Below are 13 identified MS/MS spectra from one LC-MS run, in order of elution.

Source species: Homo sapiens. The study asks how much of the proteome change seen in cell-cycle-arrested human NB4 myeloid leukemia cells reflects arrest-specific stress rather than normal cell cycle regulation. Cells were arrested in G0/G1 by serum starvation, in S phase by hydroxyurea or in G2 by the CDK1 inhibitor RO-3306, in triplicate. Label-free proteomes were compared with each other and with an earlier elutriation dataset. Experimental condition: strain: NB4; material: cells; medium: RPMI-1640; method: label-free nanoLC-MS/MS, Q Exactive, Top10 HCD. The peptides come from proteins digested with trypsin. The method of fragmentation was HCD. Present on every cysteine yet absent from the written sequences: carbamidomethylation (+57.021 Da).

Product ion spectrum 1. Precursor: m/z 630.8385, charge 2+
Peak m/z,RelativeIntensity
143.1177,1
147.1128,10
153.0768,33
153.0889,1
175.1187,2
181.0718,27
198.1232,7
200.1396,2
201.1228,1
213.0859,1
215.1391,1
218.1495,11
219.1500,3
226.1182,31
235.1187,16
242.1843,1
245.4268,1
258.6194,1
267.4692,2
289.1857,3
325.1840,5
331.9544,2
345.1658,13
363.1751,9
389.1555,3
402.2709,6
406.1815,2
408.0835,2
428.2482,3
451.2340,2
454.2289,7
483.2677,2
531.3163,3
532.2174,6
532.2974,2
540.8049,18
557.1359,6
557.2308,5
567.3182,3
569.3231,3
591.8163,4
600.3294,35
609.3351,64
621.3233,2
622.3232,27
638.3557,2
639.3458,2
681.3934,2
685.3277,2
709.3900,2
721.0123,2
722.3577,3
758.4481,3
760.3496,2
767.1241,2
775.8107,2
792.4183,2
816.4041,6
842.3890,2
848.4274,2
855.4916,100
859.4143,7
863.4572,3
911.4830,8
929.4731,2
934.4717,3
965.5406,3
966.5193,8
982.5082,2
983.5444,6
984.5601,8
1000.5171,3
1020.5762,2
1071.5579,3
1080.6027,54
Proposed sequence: (+43.01)-HPQPGAVELAAK
Probability correct: 0.99
Not ruled out: none
Modifications: carbamylation on the N-terminus
Precursor error: +0.2 ppm
Share of listed intensity explained: 61%
From protein: Multifunctional protein CAD (CAD, P27708)
Residues: 2025-2036
Peak assignments: 147.1128 y1, 153.0768 a1, 181.0718 b1, 198.1232 internal-PQ-CO, 200.1396 y2-H2O, 201.1228 y2-NH3, 218.1495 y2, 226.1182 internal-PQ, 289.1857 y3, 325.1840 internal-PGAV, 389.1555 b3-NH3, 402.2709 y4, 406.1815 b3, 428.2482 y9++, 454.2289 internal-PGAVE, 483.2677 y10-H2O++, 531.3163 y5, 532.2974 y11-NH3++, 540.8049 y11++, 622.3232 parent-NH3++, 758.4481 y8, 842.3890 b8-NH3, 855.4916 y9, 859.4143 b8, 965.5406 y10-H2O, 966.5193 y10-NH3, 983.5444 y10, 1080.6027 y11

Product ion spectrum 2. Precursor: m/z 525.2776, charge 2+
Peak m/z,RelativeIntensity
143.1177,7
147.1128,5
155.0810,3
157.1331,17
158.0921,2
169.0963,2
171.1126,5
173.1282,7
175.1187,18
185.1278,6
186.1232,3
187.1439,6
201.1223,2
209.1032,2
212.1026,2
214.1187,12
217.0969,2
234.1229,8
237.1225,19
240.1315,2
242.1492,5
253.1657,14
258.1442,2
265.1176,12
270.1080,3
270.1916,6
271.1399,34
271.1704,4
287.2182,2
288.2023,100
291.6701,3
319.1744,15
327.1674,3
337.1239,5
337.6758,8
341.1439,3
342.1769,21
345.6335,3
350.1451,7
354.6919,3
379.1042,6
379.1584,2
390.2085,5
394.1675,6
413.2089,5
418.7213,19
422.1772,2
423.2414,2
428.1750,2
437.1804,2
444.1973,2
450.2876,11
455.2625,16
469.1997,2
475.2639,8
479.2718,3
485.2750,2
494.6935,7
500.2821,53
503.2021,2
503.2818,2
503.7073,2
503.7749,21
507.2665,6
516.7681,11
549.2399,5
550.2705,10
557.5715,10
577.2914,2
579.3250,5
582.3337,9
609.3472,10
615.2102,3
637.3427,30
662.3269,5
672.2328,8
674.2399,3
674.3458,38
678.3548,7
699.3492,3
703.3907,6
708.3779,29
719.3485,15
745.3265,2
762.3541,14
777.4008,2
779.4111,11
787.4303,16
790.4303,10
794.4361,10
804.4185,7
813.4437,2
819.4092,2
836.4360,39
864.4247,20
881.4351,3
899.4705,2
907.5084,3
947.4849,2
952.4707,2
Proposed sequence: (+43.01)-GLGAAHPDLR
Probability correct: 0.99
Not ruled out: none
Modifications: carbamylation on the N-terminus
Precursor error: -0.7 ppm
Share of listed intensity explained: 51%
From protein: CCAAT/enhancer-binding protein alpha (CEBPA, P49715)
Residues: 255-264
Peak assignments: 143.1177 internal-LG-CO, 158.0921 y1-NH3, 171.1126 internal-LG, 175.1187 y1, 186.1232 a2, 209.1032 internal-AH, 214.1187 b2, 242.1492 internal-LGA, 270.1916 y2-H2O, 271.1399 b3, 288.2023 y2, 319.1744 y5++, 342.1769 b4, 350.1451 internal-HPD, 354.6919 y6++, 390.2085 y7++, 418.7213 y8++, 475.2639 y9++, 500.2821 y4, 516.7681 parent-NH3++, 550.2705 b6, 637.3427 y5, 708.3779 y6, 762.3541 b8, 779.4111 y7, 819.4092 y8-NH3, 836.4360 y8

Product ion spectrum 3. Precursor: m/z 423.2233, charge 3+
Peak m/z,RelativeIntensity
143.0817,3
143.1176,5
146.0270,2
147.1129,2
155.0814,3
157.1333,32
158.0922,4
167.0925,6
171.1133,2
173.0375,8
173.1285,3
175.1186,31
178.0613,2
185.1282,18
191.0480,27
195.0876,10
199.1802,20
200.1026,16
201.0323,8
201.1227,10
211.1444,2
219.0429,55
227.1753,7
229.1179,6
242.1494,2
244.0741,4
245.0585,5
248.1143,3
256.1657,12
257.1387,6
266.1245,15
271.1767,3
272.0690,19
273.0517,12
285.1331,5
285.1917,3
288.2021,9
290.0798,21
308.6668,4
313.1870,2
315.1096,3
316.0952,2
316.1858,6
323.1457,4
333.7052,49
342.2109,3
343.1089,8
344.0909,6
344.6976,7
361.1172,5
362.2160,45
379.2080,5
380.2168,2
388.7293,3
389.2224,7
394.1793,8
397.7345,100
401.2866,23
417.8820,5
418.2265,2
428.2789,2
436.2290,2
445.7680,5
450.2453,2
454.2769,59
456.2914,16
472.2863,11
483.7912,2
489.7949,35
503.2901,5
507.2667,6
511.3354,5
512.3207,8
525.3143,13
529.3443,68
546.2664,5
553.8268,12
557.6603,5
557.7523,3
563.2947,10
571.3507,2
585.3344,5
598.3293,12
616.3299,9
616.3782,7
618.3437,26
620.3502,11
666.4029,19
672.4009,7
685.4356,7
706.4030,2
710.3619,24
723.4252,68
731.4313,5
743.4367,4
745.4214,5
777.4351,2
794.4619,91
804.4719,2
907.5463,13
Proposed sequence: CGAALAGHQLIR isolated at M+1
Probability correct: 0.90
Not ruled out: none
Modifications: only the fixed ones
Share of listed intensity explained: 64%
From protein: DNA-dependent protein kinase catalytic subunit (PRKDC, P78527)
Residues: 25-36
Peak assignments: 143.0817 internal-AA, 157.1333 internal-AL-CO, 158.0922 y1-NH3, 167.0925 internal-GH-CO, 175.1186 y1, 185.1282 internal-AL, 195.0876 internal-GH, 199.1802 internal-LI-CO, 200.1026 internal-GAA, 227.1753 internal-LI, 242.1494 internal-QL, 256.1657 internal-AAL, 266.1245 internal-HQ, 271.1767 y2-NH3, 288.2021 y2, 313.1870 internal-GAAL, 323.1457 internal-GHQ, 333.7052 y5++, 362.2160 y6++, 379.2080 internal-HQL, 389.2224 y7-NH3++, 397.7345 y7++, 401.2866 y3, 436.2290 internal-GHQL, 445.7680 y8-NH3++, 454.2769 y8++, 489.7949 y9++, 511.3354 y4-H2O, 512.3207 y4-NH3, 525.3143 y10++, 529.3443 y4, 553.8268 y11++, 666.4029 y5, 706.4030 y6-NH3, 723.4252 y6, 777.4351 y7-NH3, 794.4619 y7, 907.5463 y8

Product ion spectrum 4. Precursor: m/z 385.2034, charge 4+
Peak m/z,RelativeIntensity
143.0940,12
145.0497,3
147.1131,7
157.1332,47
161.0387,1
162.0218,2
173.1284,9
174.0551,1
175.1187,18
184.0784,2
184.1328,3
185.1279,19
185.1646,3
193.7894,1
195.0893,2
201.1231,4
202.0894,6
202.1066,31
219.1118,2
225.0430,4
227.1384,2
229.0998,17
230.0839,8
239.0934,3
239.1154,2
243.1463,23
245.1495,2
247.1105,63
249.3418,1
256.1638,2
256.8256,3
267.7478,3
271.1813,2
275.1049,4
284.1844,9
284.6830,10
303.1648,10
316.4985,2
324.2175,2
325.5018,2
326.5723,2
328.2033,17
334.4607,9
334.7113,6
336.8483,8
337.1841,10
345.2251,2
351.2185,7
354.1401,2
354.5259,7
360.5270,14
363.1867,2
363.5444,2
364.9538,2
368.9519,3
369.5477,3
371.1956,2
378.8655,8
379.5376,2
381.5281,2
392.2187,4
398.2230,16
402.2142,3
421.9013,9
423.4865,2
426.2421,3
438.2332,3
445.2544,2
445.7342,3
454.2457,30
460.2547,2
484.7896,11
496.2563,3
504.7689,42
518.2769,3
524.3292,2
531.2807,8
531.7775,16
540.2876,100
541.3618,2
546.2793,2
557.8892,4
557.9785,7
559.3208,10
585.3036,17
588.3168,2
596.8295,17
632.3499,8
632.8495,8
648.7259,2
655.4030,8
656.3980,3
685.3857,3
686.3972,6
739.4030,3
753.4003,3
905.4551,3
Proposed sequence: CLALATHDNPLRR isolated at M+1
Probability correct: 0.90
Not ruled out: none
Modifications: only the fixed ones
Share of listed intensity explained: 52%
From protein: Sarcoplasmic/endoplasmic reticulum calcium ATPase 2 (ATP2A2, P16615)
Residues: 560-572
Peak assignments: 157.1332 internal-LA-CO, 175.1187 y1, 185.1279 internal-LA, 239.1154 internal-TH, 256.1638 internal-ALA, 271.1813 y4++, 303.1648 y7+++, 328.2033 y5++, 336.8483 y8+++, 337.1841 y8+++ M+1, 354.1401 internal-THD, 360.5270 y9+++, 398.2230 y10+++, 421.9013 y11+++, 445.7342 y7-NH3++, 454.2457 y7++, 496.2563 y8-NH3++, 504.7689 y8++, 524.3292 y4-NH3, 531.2807 y9-H2O++, 531.7775 y9-NH3++, 540.2876 y9++, 588.3168 y10-NH3++, 596.8295 y10++, 632.3499 y11++, 632.8495 y11++ M+1, 655.4030 y5, 753.4003 y6-NH3

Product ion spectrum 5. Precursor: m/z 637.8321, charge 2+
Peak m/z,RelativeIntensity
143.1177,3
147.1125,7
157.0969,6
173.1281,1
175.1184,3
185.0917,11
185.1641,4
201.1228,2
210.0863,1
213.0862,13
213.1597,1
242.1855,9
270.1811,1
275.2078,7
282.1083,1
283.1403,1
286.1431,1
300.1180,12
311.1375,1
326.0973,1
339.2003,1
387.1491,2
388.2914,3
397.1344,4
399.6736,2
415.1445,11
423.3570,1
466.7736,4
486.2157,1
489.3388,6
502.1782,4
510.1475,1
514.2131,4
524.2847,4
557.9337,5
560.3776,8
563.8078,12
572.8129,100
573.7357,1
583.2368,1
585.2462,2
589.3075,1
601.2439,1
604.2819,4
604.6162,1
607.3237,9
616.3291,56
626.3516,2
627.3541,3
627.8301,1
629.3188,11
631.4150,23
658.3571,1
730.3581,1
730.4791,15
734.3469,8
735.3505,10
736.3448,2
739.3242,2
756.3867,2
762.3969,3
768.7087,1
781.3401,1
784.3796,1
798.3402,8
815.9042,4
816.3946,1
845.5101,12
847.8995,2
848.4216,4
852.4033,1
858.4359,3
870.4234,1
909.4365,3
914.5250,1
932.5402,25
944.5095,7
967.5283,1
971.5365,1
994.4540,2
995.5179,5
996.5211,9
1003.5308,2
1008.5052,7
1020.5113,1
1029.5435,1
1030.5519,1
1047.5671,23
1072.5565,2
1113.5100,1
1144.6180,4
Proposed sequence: (+43.01)-SPDSDVAATLKK
Probability correct: 0.99
Not ruled out: none
Modifications: carbamylation on the N-terminus
Precursor error: -1.4 ppm
Share of listed intensity explained: 58%
From protein: Eukaryotic translation initiation factor 5B (EIF5B, O60841)
Residues: 767-778
Peak assignments: 147.1125 y1, 185.0917 internal-PD-CO, 210.0863 b2-H2O, 213.0862 internal-PD, 242.1855 internal-LK, 275.2078 y2, 282.1083 internal-PDS-H2O, 300.1180 internal-PDS, 388.2914 y3, 415.1445 internal-PDSD, 466.7736 y9++, 489.3388 y4, 514.2131 internal-PDSDV, 524.2847 y10++, 560.3776 y5, 563.8078 y11-H2O++, 572.8129 y11++, 629.3188 parent-NH3++, 631.4150 y6, 730.4791 y7, 845.5101 y8, 914.5250 y9-H2O, 932.5402 y9, 1047.5671 y10, 1144.6180 y11

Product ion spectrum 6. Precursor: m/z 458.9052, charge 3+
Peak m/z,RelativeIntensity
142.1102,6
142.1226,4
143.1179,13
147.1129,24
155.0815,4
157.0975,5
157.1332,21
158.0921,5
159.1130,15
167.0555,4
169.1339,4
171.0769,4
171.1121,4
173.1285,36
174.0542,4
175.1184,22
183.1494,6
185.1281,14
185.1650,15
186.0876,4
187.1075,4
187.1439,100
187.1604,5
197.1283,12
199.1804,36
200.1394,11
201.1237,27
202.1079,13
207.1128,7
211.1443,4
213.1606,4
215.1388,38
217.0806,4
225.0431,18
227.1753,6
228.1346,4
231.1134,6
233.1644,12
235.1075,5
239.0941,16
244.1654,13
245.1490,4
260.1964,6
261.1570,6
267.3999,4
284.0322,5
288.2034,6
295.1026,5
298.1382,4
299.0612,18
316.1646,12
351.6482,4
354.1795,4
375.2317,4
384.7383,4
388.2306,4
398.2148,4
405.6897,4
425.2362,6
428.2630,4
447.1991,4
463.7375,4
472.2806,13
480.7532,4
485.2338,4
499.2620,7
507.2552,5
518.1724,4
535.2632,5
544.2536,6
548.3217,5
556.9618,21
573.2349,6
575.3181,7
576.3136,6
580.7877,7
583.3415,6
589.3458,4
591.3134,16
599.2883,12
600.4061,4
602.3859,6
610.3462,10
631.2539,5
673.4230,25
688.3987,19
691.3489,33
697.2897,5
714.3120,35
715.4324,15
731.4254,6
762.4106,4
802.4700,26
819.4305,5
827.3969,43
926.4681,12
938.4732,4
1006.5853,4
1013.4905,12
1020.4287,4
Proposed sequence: TLFSVIN(+0.98)NSHNK
Probability correct: 0.95
Not ruled out: none
Modifications: deamidation on N7
Precursor error: -0.1 ppm
Share of listed intensity explained: 30%
From protein: Sister chromatid cohesion protein PDS5 homolog A (PDS5A, Q29RF7)
Residues: 170-181
Peak assignments: 147.1129 y1, 187.1439 a2, 197.1283 b2-H2O, 215.1388 b2, 261.1570 y2, 398.2148 y3, 405.6897 y7-NH3++, 463.7375 y8++, 507.2552 y9++, 580.7877 y10++, 599.2883 y5, 697.2897 y6-NH3, 714.3120 y6, 827.3969 y7, 926.4681 y8, 1013.4905 y9

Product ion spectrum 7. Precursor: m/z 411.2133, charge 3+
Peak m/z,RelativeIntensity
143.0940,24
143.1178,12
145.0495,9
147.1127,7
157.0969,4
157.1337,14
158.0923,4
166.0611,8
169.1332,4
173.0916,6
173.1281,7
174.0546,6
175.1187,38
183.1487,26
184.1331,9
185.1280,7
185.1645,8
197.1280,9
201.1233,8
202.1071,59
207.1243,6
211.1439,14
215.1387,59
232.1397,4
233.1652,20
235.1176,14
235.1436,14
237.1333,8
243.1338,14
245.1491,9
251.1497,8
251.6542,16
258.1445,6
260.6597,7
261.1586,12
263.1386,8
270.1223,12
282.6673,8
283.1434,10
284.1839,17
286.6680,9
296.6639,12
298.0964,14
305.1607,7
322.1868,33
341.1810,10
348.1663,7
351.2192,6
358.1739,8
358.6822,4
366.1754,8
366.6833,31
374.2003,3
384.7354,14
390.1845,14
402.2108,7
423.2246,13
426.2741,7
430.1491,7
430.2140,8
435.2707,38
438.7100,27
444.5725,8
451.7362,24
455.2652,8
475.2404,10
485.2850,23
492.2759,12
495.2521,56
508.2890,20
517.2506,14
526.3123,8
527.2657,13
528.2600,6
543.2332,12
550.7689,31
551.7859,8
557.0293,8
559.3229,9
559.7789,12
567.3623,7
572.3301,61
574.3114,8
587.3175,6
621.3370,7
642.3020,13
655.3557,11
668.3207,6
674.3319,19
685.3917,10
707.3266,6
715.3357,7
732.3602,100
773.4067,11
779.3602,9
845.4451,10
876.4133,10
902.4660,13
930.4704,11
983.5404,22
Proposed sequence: LQ(+0.98)SGICHLFR
Probability correct: 0.99
Not ruled out: none
Modifications: deamidation on Q2
Precursor error: +0.1 ppm
Share of listed intensity explained: 43%
From protein: Aspartate--tRNA ligase, cytoplasmic (DARS1, P14868)
Residues: 198-207
Peak assignments: 158.0923 y1-NH3, 175.1187 y1, 215.1387 a2, 233.1652 internal-LF-CO, 243.1338 b2, 251.1497 internal-HL, 258.1445 internal-SGI, 261.1586 internal-LF, 286.6680 y4++, 298.0964 internal-CH, 305.1607 y2-NH3, 322.1868 y2, 358.1739 y5-NH3++, 366.6833 y5++, 423.2246 y6++, 435.2707 y3, 451.7362 y7++, 495.2521 y8++, 550.7689 y9-H2O++, 559.7789 y9++, 572.3301 y4, 715.3357 y5-NH3, 732.3602 y5, 845.4451 y6, 902.4660 y7

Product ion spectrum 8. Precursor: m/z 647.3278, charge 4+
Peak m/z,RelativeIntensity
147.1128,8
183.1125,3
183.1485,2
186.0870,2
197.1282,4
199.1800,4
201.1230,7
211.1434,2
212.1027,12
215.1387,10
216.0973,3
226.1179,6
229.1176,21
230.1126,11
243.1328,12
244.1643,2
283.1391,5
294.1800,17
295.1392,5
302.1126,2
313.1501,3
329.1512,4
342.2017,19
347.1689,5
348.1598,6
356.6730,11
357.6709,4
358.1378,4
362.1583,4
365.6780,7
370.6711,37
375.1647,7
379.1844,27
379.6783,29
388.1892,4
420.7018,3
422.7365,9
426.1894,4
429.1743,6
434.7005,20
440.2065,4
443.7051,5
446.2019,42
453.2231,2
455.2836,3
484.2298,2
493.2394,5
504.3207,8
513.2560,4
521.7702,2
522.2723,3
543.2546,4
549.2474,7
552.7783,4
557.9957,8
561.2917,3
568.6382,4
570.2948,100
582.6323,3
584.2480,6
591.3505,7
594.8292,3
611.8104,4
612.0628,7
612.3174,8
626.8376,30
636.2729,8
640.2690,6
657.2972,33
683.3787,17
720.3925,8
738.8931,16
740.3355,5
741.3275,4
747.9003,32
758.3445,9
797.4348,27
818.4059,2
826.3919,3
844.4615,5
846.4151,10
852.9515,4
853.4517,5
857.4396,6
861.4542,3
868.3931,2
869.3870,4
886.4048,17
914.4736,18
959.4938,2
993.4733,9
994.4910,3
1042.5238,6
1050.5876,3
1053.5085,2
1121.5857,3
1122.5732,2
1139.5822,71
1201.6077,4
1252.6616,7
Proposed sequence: (+43.01)-M(+15.99)QYAPNTQVEILPQGHESPIFK
Probability correct: 0.90
Not ruled out: none
Modifications: carbamylation on the N-terminus and oxidation on M1
Precursor error: +9.1 ppm
Share of listed intensity explained: 58%
From protein: Macrophage-capping protein (CAPG, P40121)
Residues: 320-341
Peak assignments: 147.1128 y1, 183.1485 internal-LP-CO, 186.0870 internal-QG, 201.1230 internal-VE-CO, 211.1434 internal-LP, 212.1027 internal-PN, 215.1387 internal-EI-CO, 216.0973 internal-NT, 226.1179 internal-PQ, 229.1176 internal-VE, 230.1126 internal-TQ, 243.1328 internal-EI, 283.1391 internal-APN, 294.1800 y2, 295.1392 internal-PNT-H2O, 313.1501 internal-PNT, 342.2017 internal-VEI, 446.2019 internal-YAPN, 455.2836 internal-VEIL, 504.3207 y4, 513.2560 y9-NH3++, 521.7702 y9++, 522.2723 y9++ M+1, 561.2917 y10-H2O++, 570.2948 y10++, 591.3505 y5, 626.8376 y11++, 636.2729 internal-PQGHES, 683.3787 y12++, 720.3925 y6, 738.8931 y13-H2O++, 747.9003 y13++, 797.4348 y14++, 852.9515 y15-NH3++, 853.4517 y15-NH3++ M+1, 861.4542 y15++, 914.4736 y8, 1042.5238 y9, 1121.5857 y10-H2O, 1139.5822 y10, 1252.6616 y11

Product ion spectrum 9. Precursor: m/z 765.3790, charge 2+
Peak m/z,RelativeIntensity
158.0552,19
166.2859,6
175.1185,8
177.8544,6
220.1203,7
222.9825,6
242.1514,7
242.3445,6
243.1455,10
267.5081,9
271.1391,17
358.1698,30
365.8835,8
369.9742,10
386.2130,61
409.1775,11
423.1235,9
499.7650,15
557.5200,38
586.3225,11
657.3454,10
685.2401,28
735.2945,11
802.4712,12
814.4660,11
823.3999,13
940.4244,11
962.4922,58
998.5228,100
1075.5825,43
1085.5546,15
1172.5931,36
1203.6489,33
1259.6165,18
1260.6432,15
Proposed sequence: (+43.01)-NISSSPSVESLPGGR
Probability correct: 0.99
Not ruled out: none
Modifications: carbamylation on the N-terminus
Precursor error: -3.1 ppm
Share of listed intensity explained: 48%
From protein: TBC1 domain family member 5 (TBC1D5, Q92609)
Residues: 535-549
Peak assignments: 158.0552 b1, 175.1185 y1, 243.1455 a2, 271.1391 b2, 358.1698 b3, 386.2130 y4, 499.7650 y10++, 586.3225 y6, 998.5228 y10, 1085.5546 y11, 1172.5931 y12, 1259.6165 y13

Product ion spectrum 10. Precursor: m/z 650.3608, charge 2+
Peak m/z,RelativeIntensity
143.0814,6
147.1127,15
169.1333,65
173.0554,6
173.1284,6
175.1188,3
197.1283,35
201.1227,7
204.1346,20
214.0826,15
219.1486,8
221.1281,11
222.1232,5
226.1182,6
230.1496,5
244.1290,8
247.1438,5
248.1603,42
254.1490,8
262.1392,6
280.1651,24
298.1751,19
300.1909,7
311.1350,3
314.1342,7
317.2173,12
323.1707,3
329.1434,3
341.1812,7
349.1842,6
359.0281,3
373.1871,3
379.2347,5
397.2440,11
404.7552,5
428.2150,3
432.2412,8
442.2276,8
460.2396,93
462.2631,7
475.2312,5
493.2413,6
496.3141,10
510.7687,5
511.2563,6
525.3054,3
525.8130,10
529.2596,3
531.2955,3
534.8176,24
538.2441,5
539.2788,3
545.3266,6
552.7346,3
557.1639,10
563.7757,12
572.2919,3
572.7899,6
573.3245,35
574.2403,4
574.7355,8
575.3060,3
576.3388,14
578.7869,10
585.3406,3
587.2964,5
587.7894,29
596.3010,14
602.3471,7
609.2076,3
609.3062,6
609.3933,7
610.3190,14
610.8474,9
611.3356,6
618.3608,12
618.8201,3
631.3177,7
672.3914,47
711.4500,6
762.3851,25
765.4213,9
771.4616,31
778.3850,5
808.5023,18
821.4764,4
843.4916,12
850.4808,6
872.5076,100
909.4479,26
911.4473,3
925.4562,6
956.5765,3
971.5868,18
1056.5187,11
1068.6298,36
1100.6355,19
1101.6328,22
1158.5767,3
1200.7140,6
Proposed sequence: (+43.01)-STPVTVVLPDTK
Probability correct: 0.99
Not ruled out: none
Modifications: carbamylation on the N-terminus
Precursor error: -0.9 ppm
Share of listed intensity explained: 56%
From protein: 116 kDa U5 small nuclear ribonucleoprotein component (EFTUD2, Q15029)
Residues: 183-194
Peak assignments: 147.1127 y1, 169.1333 internal-PV-CO, 173.1284 internal-VT-CO, 197.1283 internal-PV, 201.1227 internal-VT, 214.0826 b2-H2O, 230.1496 y2-H2O, 248.1603 y2, 280.1651 internal-TPV-H2O, 298.1751 internal-TPV, 300.1909 internal-VTV, 311.1350 b3-H2O, 314.1342 internal-PDT, 329.1434 b3, 397.2440 internal-PVTV, 428.2150 b4, 442.2276 y4-H2O, 460.2396 y4, 496.3141 internal-PVTVV, 525.8130 y10-H2O++, 529.2596 b5, 534.8176 y10++, 573.3245 y5, 576.3388 y11-H2O++, 585.3406 y11++, 609.3933 internal-PVTVVL, 610.3190 b6-H2O, 672.3914 y6, 771.4616 y7, 872.5076 y8, 1068.6298 y10

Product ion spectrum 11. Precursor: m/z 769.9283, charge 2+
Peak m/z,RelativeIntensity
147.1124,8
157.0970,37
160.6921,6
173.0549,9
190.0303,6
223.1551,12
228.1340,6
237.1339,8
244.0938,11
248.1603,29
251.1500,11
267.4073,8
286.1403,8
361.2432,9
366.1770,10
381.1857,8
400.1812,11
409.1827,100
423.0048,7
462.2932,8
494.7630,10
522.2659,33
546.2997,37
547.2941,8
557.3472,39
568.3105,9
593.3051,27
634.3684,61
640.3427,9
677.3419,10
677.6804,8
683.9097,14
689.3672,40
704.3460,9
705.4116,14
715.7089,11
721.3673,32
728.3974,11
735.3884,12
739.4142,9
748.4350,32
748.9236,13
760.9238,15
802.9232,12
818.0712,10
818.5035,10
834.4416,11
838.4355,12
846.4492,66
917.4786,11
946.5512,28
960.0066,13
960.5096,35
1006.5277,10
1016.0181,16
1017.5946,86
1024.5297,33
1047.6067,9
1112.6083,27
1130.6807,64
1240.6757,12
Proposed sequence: (+43.01)-EVHLAQLTAATLTK
Probability correct: 0.99
Not ruled out: none
Modifications: carbamylation on the N-terminus
Precursor error: -2.8 ppm
Share of listed intensity explained: 51%
From protein: Intermembrane lipid transfer protein VPS13A (VPS13A, Q96RL7)
Residues: 610-623
Peak assignments: 147.1124 y1, 173.0549 b1, 223.1551 internal-HL-CO, 237.1339 internal-VH, 248.1603 y2, 251.1500 internal-HL, 361.2432 y3, 381.1857 a3, 409.1827 b3, 462.2932 y4, 494.7630 b9-H2O++, 522.2659 b4, 593.3051 b5, 634.3684 y12++, 683.9097 y13++, 704.3460 b6-NH3, 705.4116 y7, 721.3673 b6, 760.9238 parent-H2O++, 818.5035 y8, 834.4416 b7, 917.4786 b8-H2O, 946.5512 y9, 1006.5277 b9, 1017.5946 y10, 1130.6807 y11

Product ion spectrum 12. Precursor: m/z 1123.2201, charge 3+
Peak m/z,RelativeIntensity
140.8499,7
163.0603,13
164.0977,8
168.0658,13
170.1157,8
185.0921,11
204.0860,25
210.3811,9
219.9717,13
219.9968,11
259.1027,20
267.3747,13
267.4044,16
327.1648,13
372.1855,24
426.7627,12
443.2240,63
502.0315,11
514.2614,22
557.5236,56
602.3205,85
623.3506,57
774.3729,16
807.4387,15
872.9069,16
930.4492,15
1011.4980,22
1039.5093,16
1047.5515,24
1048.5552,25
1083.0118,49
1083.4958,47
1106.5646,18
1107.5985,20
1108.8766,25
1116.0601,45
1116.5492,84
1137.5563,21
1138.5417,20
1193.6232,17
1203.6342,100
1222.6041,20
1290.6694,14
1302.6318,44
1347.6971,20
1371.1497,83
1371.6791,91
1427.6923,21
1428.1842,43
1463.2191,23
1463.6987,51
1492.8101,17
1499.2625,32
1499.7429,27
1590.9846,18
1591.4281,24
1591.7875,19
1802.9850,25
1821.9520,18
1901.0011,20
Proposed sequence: (+43.01)-GSALAALHCGRPPESPVNYGSPPSIADTLFSR
Probability correct: 0.90
Not ruled out: none
Modifications: carbamylation on the N-terminus
Precursor error: -0.9 ppm
Share of listed intensity explained: 46%
From protein: PH-interacting protein (PHIP, Q8WWQ0)
Residues: 122-153
Peak assignments: 185.0921 internal-SP, 259.1027 b3, 372.1855 b4, 443.2240 b5, 514.2614 b6, 602.3205 y11++, 623.3506 y5, 774.3729 b15++, 1039.5093 b20++, 1083.0118 b21++, 1116.0601 y21++, 1137.5563 b11, 1203.6342 y11, 1222.6041 y23++, 1290.6694 y12, 1302.6318 y24++, 1347.6971 y13, 1371.1497 y25++, 1427.6923 y26++, 1428.1842 y26++ M+1, 1463.2191 y27++

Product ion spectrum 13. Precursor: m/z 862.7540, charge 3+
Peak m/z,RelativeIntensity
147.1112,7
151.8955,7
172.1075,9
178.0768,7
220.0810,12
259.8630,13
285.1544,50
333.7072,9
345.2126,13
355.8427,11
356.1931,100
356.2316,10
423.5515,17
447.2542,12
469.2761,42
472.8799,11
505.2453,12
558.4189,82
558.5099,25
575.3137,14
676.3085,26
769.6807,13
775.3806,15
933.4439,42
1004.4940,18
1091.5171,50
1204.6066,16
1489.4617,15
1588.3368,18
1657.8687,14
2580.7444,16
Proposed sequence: (+43.01)-IQALQTACPDLQLSAASVGNCPTK
Probability correct: 0.90
Not ruled out: none
Modifications: carbamylation on the N-terminus
Precursor error: -6.8 ppm
Share of listed intensity explained: 55%
From protein: Pericentriolar material 1 protein (PCM1, Q15154)
Residues: 763-786
Peak assignments: 147.1112 y1, 285.1544 b2, 345.2126 y3, 356.1931 b3, 469.2761 b4, 505.2453 y4, 676.3085 y6, 775.3806 y7, 933.4439 y9, 1004.4940 y10, 1091.5171 y11, 1204.6066 y12